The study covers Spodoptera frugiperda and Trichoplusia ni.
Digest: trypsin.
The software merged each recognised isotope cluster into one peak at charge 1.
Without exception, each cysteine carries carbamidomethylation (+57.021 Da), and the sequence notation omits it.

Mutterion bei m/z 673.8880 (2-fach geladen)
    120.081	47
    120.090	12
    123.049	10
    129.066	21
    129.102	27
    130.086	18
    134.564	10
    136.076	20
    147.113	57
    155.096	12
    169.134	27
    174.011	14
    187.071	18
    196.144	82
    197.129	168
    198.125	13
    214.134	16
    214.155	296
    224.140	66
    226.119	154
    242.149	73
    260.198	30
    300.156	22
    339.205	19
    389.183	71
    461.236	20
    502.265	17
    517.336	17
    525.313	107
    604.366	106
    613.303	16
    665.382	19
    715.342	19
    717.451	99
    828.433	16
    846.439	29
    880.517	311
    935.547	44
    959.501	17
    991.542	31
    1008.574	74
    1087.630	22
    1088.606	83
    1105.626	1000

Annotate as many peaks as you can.
  129.102 y1-H2O
  130.086 y1-NH3
  136.076 imm. Y
  147.113 y1
  198.125 int PQ-CO
  214.155 a2
  224.140 b2-H2O
  226.119 int PQ
  242.149 b2
  260.198 y2
  339.205 b3
  389.183 int PQY
  502.265 int LPQY
  517.336 y5
  604.366 y6
  613.303 b5-NH3
  665.382 prec-NH3(2+)
  717.451 y7
  880.517 y8
  991.542 y9-NH3
  1008.574 y9
  1087.630 y10-H2O
  1088.606 y10-NH3
  1105.626 y10

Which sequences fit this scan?
QLPQYLSGSLLK (very strong, 99%)

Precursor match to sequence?
Theory gives m/z 673.8876; the error is then +0.7 ppm.

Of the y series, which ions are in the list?
y1, y2, y5, y6, y7, y8, y9 and y10.

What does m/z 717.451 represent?
The annotation at m/z 717.451 is y7, which stands for the last 7 residues (LSGSLLK), charge 1+.

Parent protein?
Poly(A) polymerase (LOC113505104, A0A7E5WT09, Trichoplusia ni), residues 543 to 554.